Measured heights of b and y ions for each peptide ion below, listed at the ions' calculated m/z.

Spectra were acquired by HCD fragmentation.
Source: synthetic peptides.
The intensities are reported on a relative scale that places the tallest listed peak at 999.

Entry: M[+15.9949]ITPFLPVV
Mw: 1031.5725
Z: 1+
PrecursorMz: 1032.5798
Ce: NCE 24
Mz: [719.380, 671.413, 606.296, 362.174, 314.207, 915.501, 772.460, 261.127, 427.292, 816.432]
rel: [999, 380, 180, 120, 110, 110, 100, 60, 60, 20]
ann: ["b6", "y6", "b5", "b3", "y3", "b8", "y7", "b2", "y4", "b7"]

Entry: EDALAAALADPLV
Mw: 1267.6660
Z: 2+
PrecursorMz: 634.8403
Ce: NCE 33
Mz: [328.223, 316.114, 642.309, 571.272, 118.086, 231.170, 245.077, 443.250, 500.235, 429.198, 755.393, 941.457, 627.371, 698.408]
rel: [999, 410, 360, 280, 270, 220, 200, 190, 170, 130, 120, 90, 70, 40]
ann: ["y3", "b3", "b7", "b6", "y1", "y2", "b2", "y4", "b5", "b4", "b8", "b10", "y6", "y7"]

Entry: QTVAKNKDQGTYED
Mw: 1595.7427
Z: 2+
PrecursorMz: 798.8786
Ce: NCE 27
Mz: [732.360, 230.114, 1069.443, 1268.575, 684.326, 712.278, 329.182, 426.151, 667.839, 885.479, 1197.538, 1367.644, 263.087, 400.219, 734.849, 955.400, 1013.537, 1171.607, 584.220, 586.307, 634.791]
rel: [999, 749, 624, 624, 500, 500, 375, 375, 375, 375, 375, 375, 250, 250, 250, 250, 250, 250, 125, 125, 125]
ann: ["b13^2", "b2", "y9", "y11", "y12^2", "y6", "b3", "y3", "b12^2", "b8", "y10", "y12", "y2", "b4", "y13^2", "y8", "b9", "b11", "y5", "b11^2", "y11^2"]

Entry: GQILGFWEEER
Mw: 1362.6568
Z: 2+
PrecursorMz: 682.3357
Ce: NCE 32
Mz: [952.416, 186.087, 1065.500, 299.171, 1178.584, 748.326, 895.394, 304.162, 175.119, 562.247, 433.204, 412.255, 469.277]
rel: [999, 839, 649, 340, 240, 190, 170, 80, 70, 70, 60, 10, 10]
ann: ["y7", "b2", "y8", "b3", "y9", "y5", "y6", "y2", "y1", "y4", "y3", "b4", "b5"]

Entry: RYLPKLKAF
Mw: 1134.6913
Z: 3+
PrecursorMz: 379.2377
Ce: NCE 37
Mz: [320.172, 433.256, 166.086, 365.218, 658.404, 478.302, 606.397, 237.123, 530.309, 771.488, 386.247, 352.229, 703.450, 183.113, 217.132]
rel: [999, 849, 380, 240, 190, 90, 90, 50, 50, 50, 40, 30, 30, 20, 20]
ann: ["b2", "b3", "y1", "y3", "b5", "y4", "y5", "y2", "b4", "b6", "b6^2", "y6^2", "y6", "y3^2", "b3^2"]

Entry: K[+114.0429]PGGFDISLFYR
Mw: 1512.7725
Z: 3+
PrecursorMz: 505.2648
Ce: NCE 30
Mz: [685.367, 716.336, 485.251, 598.335, 829.420, 338.182, 601.309, 916.452, 175.119, 340.198, 358.672, 458.730, 299.671, 798.451, 454.241, 397.219, 243.129, 343.187, 399.729, 415.214]
rel: [999, 859, 839, 490, 180, 160, 120, 110, 100, 80, 80, 60, 50, 50, 40, 20, 10, 10, 10, 10]
ann: ["y5", "b6", "y3", "y4", "b7", "y2", "b5", "b8", "y1", "b2", "b6^2", "b8^2", "y4^2", "y6", "b4", "b3", "y3^2", "y5^2", "y6^2", "b7^2"]

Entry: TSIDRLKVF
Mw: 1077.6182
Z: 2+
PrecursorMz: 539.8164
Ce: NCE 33
Mz: [814.478, 457.277, 890.546, 189.087, 265.155, 777.462, 166.086, 489.293, 573.299, 977.578, 686.383, 407.743, 913.547, 445.777, 662.435, 393.250, 331.721]
rel: [999, 919, 420, 350, 310, 280, 270, 170, 160, 160, 140, 120, 100, 90, 80, 40, 20]
ann: ["b7", "b8^2", "y7", "b2", "y2", "y6", "y1", "y8^2", "b5", "y8", "b6", "b7^2", "b8", "y7^2", "y5", "y3", "y5^2"]

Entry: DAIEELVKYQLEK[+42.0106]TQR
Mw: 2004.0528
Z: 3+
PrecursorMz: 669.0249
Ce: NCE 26
Mz: [853.460, 788.938, 667.875, 724.417, 910.002, 618.341, 187.071, 816.457, 300.155, 703.373, 175.119, 1107.579, 554.293, 574.331, 671.325, 770.393, 944.516, 429.198, 1235.674]
rel: [999, 480, 280, 210, 200, 170, 130, 130, 120, 100, 90, 90, 40, 40, 40, 40, 40, 30, 30]
ann: ["y13^2", "y12^2", "y10^2", "y11^2", "y14^2", "y9^2", "b2", "y6", "b3", "y5", "y1", "y8", "y8^2", "y4", "b6", "b7", "y7", "b4", "y9"]

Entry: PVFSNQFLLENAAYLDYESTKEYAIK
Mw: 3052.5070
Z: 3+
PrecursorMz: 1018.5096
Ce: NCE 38
Mz: [197.128, 673.330, 147.113, 820.399, 933.483, 344.197, 545.272, 260.197, 494.297, 431.229, 939.515, 623.340, 331.234, 1046.567, 1346.647, 1068.557, 1231.620, 616.314, 1004.481, 1622.795, 1175.609]
rel: [999, 519, 430, 380, 290, 270, 250, 220, 190, 180, 180, 140, 130, 130, 120, 110, 110, 90, 90, 80, 60]
ann: ["b2", "b6", "y1", "b7", "b8", "b3", "b5", "y2", "y4", "b4", "y8", "y5", "y3", "b9", "y11", "y9", "y10", "y10^2", "y17^2", "y13", "b10"]

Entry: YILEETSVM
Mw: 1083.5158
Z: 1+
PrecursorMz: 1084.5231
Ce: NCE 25
Mz: [648.324, 749.372, 519.281, 836.404, 390.239, 935.472, 277.155, 566.249, 808.376, 437.206, 695.292, 249.127]
rel: [999, 963, 872, 618, 490, 472, 418, 272, 218, 200, 182, 145]
ann: ["b5", "b6", "b4", "b7", "b3", "b8", "b2", "y5", "y7", "y4", "y6", "y2"]

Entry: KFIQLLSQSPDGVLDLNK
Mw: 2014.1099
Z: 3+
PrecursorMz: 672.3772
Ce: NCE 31
Mz: [970.520, 485.764, 630.397, 602.351, 758.441, 873.468, 743.481, 489.267, 1057.552, 261.156, 374.240, 1045.604, 958.572, 830.513, 517.313, 529.280, 523.306, 147.113, 701.419, 372.244, 415.760, 276.171, 315.702, 1272.643, 259.160]
rel: [999, 909, 559, 529, 470, 440, 400, 280, 260, 240, 220, 200, 190, 170, 160, 150, 120, 110, 100, 80, 80, 50, 40, 40, 10]
ann: ["y9", "y9^2", "b5", "y5", "y7", "y8", "b6", "y4", "y10", "y2", "y3", "b9", "b8", "b7", "b4", "y10^2", "b9^2", "y1", "y6", "b6^2", "b7^2", "b2", "b5^2", "y12", "b4^2"]